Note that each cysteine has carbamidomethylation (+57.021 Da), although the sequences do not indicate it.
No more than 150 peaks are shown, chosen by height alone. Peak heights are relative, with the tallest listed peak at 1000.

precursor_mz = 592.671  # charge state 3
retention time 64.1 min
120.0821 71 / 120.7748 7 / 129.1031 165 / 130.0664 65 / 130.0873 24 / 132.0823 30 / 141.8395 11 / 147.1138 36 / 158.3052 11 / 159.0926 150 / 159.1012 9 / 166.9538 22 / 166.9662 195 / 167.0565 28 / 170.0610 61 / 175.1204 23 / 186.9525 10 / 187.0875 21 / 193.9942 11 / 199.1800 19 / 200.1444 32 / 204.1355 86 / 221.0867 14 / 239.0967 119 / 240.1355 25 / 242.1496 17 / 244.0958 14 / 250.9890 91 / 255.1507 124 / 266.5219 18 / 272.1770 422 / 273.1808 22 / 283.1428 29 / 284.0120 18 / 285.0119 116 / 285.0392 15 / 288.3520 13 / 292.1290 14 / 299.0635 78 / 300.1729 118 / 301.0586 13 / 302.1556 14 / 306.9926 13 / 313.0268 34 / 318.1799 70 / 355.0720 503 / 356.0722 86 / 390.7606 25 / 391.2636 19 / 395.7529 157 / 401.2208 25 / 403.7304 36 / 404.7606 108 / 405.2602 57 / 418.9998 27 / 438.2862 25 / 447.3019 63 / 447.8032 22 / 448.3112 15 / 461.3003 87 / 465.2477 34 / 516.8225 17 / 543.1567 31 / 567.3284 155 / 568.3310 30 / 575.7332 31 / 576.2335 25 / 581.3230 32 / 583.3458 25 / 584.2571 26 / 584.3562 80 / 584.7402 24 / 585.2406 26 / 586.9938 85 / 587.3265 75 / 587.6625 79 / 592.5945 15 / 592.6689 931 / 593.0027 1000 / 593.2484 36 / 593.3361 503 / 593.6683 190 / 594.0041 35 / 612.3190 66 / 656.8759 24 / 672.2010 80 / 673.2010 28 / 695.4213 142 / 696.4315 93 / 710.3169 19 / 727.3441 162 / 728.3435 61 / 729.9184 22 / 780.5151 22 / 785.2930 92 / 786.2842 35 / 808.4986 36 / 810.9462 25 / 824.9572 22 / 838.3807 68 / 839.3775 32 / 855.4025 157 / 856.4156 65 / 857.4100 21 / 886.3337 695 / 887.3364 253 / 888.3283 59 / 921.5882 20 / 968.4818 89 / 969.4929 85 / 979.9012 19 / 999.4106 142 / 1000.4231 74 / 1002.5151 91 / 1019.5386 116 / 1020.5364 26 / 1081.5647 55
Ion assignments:
147.1138,y_1 +K
204.1355,y_2 +G
318.1799,y_3 +N
465.2477,y_4 +F
612.3190,y_5 +F
727.3441,y_6 +D
855.4025,y_7 +Q
968.4818,y_8 +L
1081.5647,y_9 +L
404.7606,b_7²⁺
729.9184,b_12²⁺
129.1031,y_1-H2O
130.0873,y_1-NH3
710.3169,y_6-NH3
838.3807,y_7-NH3
516.8225,b_9-NH3²⁺
586.9938,precursor-NH3³⁺
120.0821,imm F
405.2602,b_7²⁺ 13C
587.3265,precursor-NH3³⁺ 13C
587.6625,precursor-NH3³⁺ 13C2
728.3435,y_6 13C
839.3775,y_7-NH3 13C
969.4929,y_8 13C
Candidate peptides:
#1 IPKVQ(+0.98)KLLQDFFNGK, probability 0.65
#2 IPKVQKLLQDFFNGK at M+1, probability 0.25
The 1 Da shift has two readings: isotope or deamidation.
Source protein: Heat shock 70 kDa protein 6 (HSPA6, P17066)
Organism: Homo sapiens

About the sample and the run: The sample was prepared from Homo sapiens. enzyme=trypsin. For these spectra the fragmentation method was HCD.